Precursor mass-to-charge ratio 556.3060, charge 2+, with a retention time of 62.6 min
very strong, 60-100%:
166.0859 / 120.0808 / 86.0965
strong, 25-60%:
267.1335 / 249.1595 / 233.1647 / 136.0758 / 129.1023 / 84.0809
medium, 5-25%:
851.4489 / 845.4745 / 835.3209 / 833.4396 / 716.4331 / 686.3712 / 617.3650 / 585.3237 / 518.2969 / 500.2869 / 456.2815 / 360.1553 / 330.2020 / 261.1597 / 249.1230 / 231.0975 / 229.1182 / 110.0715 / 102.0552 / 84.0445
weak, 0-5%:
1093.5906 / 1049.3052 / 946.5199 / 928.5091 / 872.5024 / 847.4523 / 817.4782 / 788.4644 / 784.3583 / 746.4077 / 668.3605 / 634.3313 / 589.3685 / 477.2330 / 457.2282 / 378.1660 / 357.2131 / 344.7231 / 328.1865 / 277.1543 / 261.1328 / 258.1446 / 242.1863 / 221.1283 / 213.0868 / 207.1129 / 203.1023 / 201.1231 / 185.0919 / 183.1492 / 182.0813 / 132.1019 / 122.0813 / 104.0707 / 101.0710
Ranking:
* FLKEVVETF (confidence 0.99)
Calculated monoisotopic mass: 1110.5961 Da
Mass error: +1.2 ppm
Share of listed intensity explained: 69%
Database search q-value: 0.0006
Observed mass: 1110.597 Da
Stretches of unproven order: F1-L2, K3-E4
Annotated peaks: 166.0859 [y1], 267.1335 [y2], 851.4489 [y7], 261.1597 [b2], 518.2969 [b4], 617.3650 [b5], 716.4331 [b6], 845.4745 [b7], 946.5199 [b8], 249.1230 [y2-H2O], 378.1660 [y3-H2O], 477.2330 [y4-H2O], 833.4396 [y7-H2O], 500.2869 [b4-H2O], 928.5091 [b8-H2O], 233.1647 [a2], 589.3685 [a5], 817.4782 [a7], 201.1231 [internal EV-CO], 203.1023 [internal ET-CO], 213.0868 [internal ET-H2O], 229.1182 [internal EV], 231.0975 [internal ET], 242.1863 [internal LK], 258.1446 [internal KE], 328.1865 [internal EVV], 357.2131 [internal KEV], 456.2815 [internal KEVV], 457.2282 [internal EVVE], 84.0445 [immonium E-H2O], 84.0809 [immonium K-NH3], 86.0965 [immonium L/I], 102.0552 [immonium E], 120.0808 [immonium F]

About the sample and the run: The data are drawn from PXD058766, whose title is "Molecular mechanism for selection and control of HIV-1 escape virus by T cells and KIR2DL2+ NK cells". The study's record names Homo sapiens and Human immunodeficiency virus 1. Sample conditions: strain: CD4.221-C*12:02; material: B lymphoblastoid cells; treatment: HIV-1 NL4-3 PolV472A infection; genotype: virus Pol V472A mutant; time: 3 days post infection; extract: HLA class I peptides (W6/32 immunoprecipitation); fraction: odd fraction pool. These are peptides measured without any protease digest. The instrument used was Q Exactive HF.